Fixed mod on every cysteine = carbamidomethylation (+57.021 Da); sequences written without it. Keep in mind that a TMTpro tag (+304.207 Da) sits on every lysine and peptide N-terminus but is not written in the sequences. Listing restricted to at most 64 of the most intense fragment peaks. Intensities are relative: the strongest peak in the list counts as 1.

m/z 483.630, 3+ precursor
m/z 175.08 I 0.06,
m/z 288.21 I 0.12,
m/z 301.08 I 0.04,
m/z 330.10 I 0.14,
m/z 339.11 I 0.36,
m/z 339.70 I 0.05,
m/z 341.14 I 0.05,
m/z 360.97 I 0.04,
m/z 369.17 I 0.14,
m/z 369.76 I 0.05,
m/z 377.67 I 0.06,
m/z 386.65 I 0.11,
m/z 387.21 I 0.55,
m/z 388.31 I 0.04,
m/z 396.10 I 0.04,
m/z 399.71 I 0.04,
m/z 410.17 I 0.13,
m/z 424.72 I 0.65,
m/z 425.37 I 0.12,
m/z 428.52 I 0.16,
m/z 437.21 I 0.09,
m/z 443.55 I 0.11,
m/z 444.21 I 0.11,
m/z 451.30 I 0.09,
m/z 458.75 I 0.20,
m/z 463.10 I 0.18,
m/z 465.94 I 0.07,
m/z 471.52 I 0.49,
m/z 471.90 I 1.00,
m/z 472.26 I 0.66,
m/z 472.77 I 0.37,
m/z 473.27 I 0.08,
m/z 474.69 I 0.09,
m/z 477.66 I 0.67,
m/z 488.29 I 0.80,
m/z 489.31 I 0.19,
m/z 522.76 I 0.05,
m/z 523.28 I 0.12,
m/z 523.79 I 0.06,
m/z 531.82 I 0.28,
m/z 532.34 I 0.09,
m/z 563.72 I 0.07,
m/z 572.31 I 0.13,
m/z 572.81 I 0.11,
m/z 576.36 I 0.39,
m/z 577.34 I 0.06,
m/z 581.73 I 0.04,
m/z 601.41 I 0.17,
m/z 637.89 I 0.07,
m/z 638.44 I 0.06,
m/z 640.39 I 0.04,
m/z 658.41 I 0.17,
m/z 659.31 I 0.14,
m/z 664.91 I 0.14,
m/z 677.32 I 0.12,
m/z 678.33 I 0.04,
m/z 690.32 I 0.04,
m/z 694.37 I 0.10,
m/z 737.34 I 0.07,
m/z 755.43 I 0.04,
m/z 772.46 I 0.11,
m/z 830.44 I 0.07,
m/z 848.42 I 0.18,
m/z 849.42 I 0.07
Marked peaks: y1 at 175.08, y2 at 288.21, y3 at 387.21, y4 at 488.29, y5 at 601.41, y6 at 658.41, y7 at 772.46, y7++ at 386.65, y8++ at 437.21, b3 at 576.36, b4 at 677.32, b6 at 848.42, b6++ at 424.72, b8++ at 531.82, b10++ at 637.89, y6-H2O at 640.39, y7-NH3 at 755.43, y7-H2O++ at 377.67, b6-H2O at 830.44, b7-H2O++ at 472.26, b8-H2O++ at 522.76, b9-H2O++ at 572.31, p-H2O+++ at 477.66, y3 isotope at 388.31, y4 isotope at 489.31, b3 isotope at 577.34, b4 isotope at 678.33, b6 isotope at 849.42
Rank 1: GTLTNGLTVLR
Reliability: 0.99
Molecular formula: C57[13C]7H114N16[15N]2O19
Intensity explained: 54%
Bonds covered: 8 of 10
From protein: Zinc protease (KY5_5974, A0A291QHB9)
Protein positions: 29-39
Order taken from the database: G1-L3

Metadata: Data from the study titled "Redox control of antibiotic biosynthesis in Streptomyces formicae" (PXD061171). The sample was obtained from Streptomyces formicae. Sample conditions: material: whole-cell biomass; medium: SFM agar; time: 5 days growth. Peptides were generated by digestion with trypsin. The instrument was Orbitrap Eclipse, and the fragmentation method was CID. Fragment m/z values are accurate only to about 0.5.